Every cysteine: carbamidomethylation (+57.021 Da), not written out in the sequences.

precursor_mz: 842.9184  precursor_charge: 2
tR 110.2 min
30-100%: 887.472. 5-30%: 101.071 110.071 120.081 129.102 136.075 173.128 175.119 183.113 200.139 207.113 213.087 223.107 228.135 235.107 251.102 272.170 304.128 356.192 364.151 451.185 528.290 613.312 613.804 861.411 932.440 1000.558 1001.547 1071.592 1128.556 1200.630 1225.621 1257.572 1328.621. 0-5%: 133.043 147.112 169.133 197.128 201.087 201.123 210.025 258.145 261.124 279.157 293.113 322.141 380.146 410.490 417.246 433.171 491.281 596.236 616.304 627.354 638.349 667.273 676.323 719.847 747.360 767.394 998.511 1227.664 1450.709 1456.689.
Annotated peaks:
y1: 175.119
y2: 272.170
y6: 528.290
y7: 627.354
y9: 887.472
y10: 1000.558
y11: 1071.592
y12: 1200.630
y14: 1450.709
b2: 235.107
b3: 322.141
b3-H2O: 304.128
b5-H2O: 596.236
b6-H2O: 667.273
a2: 207.113
int(EA): 201.087
int(SY-CO): 223.107
int(SY): 251.102
int(PY): 261.124
int(YE): 293.113
int(YEA): 364.151
int(SYE): 380.146
int(SYEA): 451.185
F immonium: 120.081
Y immonium: 136.075
Rank 1: SFSYEALPYVGGAAPR (99%)
Modified residues: none | Elemental formula: C78H113N19O23 | Calculated mass: 1683.8257 Da | Explained intensity: 54% | Order not shown by the fragments: S1-F2, P8-Y9, G11-A14

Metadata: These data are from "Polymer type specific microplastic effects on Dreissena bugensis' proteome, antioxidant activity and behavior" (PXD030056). Organism: Dreissena rostriformis bugensis. Sample details: material: digestive gland. Protein digestion was performed with trypsin. Which instrument? Q Exactive HF-X.